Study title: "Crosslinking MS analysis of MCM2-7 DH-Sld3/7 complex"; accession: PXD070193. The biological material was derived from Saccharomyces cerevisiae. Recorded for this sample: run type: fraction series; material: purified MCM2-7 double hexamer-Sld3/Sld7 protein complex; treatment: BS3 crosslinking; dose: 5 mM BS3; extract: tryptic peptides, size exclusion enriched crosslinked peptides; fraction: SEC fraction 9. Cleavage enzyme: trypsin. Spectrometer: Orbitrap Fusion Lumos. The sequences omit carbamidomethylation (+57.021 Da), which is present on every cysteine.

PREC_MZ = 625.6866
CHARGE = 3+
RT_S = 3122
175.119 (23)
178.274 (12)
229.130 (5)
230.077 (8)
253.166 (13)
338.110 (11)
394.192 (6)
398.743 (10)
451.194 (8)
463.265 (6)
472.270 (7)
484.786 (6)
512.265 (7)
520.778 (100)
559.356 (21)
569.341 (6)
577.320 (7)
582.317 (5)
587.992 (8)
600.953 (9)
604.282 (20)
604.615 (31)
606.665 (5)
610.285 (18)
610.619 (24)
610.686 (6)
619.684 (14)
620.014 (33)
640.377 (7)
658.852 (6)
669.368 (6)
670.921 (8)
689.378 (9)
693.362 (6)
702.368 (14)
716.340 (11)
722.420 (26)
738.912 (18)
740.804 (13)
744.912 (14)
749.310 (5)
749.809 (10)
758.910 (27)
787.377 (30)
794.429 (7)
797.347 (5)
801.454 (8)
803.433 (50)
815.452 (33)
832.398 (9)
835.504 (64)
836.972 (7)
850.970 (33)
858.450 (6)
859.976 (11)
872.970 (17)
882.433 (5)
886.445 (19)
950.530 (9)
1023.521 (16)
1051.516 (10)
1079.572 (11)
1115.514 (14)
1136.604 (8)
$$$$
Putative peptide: IREVAAREDLYSLLAR
Conf.: 99%
Formula: C82H139N25O25 | Theoretical neutral mass: 1874.0374 Da | Mass error: +0.3 ppm | Source protein: DNA replication licensing factor MCM4 (MCM4, P30665) | Protein positions: 509-524 | Taxon: Saccharomyces cerevisiae
What each peak is:
y_1: 175.119
y_2-NH3: 229.130
b_2-NH3: 253.166
b_7²⁺: 398.743
b_8²⁺: 463.265
b_9-NH3²⁺: 512.265
b_9²⁺: 520.778
y_5: 559.356
b_5: 569.341
b_10²⁺: 577.320
y_15³⁺: 587.992
precursor-H2O³⁺: 619.684
precursor-NH3³⁺: 620.014
b_6: 640.377
b_11²⁺: 658.852
y_12²⁺: 689.378
b_12-H2O²⁺: 693.362
b_12²⁺: 702.368
y_6: 722.420
y_13²⁺: 738.912
b_13²⁺: 758.910
y_14-H2O²⁺: 794.429
y_14²⁺: 803.433
b_14²⁺: 815.452
y_7: 835.504
b_15²⁺: 850.970
y_15-NH3²⁺: 872.970
y_8: 950.530
b_9-NH3: 1023.521
y_9: 1079.572
b_10-NH3: 1136.604